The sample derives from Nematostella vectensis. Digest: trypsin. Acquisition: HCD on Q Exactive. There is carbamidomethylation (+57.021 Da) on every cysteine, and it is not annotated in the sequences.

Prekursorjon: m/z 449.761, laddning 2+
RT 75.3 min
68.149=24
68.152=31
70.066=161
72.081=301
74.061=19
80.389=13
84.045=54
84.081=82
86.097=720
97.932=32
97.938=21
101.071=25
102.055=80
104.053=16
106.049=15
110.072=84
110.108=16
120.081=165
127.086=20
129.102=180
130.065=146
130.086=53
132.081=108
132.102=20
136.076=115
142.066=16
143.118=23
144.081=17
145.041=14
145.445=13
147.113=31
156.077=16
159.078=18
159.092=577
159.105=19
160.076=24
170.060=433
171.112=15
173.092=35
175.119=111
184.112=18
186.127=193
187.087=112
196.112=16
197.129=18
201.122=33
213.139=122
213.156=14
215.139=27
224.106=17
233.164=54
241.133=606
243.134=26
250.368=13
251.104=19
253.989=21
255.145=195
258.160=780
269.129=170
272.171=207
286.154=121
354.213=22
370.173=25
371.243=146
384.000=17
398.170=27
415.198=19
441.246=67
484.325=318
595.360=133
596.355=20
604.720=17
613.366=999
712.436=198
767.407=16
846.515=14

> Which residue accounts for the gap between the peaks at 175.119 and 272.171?
gap=97.052; residue=proline (P); residue mass=97.053

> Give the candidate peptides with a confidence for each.
WVEIVPR
Probability correct: 0.99

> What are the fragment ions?
613.37 y5, 258.16 a2, 86.10 imm L/I, 159.09 imm W, 484.33 y4, 72.08 imm V, 272.17 y2, 712.44 y6, 255.15 y2-NH3, 70.07 imm P, 371.24 y3, 595.36 y5-H2O, 286.15 b2, 175.12 y1, 102.06 imm E, 441.25 prec-NH3^2, 84.05 imm E-H2O, 215.14 int. EI-CO, 243.13 int. EI, 354.21 y3-NH3, 415.20 b3, 197.13 int. VP